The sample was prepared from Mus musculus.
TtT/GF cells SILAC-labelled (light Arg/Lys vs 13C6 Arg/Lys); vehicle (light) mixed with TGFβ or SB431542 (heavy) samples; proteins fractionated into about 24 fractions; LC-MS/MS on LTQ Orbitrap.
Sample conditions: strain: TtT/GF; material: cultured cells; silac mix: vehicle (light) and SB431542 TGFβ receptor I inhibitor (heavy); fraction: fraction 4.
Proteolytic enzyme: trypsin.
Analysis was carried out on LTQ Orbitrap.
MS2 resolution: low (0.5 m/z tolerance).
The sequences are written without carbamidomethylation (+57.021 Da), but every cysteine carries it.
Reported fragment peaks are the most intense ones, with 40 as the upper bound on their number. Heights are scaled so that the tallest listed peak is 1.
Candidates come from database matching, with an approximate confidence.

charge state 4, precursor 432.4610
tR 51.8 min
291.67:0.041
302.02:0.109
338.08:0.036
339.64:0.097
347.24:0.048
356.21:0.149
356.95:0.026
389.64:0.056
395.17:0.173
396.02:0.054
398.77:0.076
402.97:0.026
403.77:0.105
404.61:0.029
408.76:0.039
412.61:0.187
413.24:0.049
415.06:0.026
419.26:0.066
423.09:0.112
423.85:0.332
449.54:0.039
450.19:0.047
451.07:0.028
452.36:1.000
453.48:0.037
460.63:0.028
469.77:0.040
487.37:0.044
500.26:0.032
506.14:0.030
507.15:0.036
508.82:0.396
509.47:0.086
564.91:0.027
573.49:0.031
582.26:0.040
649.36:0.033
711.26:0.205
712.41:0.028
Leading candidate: LHTDDELNWLDHGR[Label:13C(6)] (prob. 0.85)
Molecular formula: C68[13C]6H109N23O25
Calculated monoisotopic mass: 1725.8166 Da
Error: -1.0 ppm
Matched intensity: 62%
Cleavages seen: 4 of 13
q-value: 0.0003
Source protein: Talin-1 (Tln1, P26039)
Position in protein: 165-178
Species: Mus musculus
Order taken from the database: L1-D5, W9-R14
Fragment annotation:
| m/z | ion |
|---|---|
| 302.02 | y7+++ or y5++ |
| 339.64 | y8+++ |
| 356.21 | b6++ |
| 395.17 | y6++ |
| 403.77 | b7-H2O++ |
| 412.61 | b7++ |
| 452.36 | y7++ |
| 508.82 | y8++ |
| 573.49 | y9++ |
| 582.26 | b5 |
| 711.26 | b6 |
| 712.41 | b6 13C |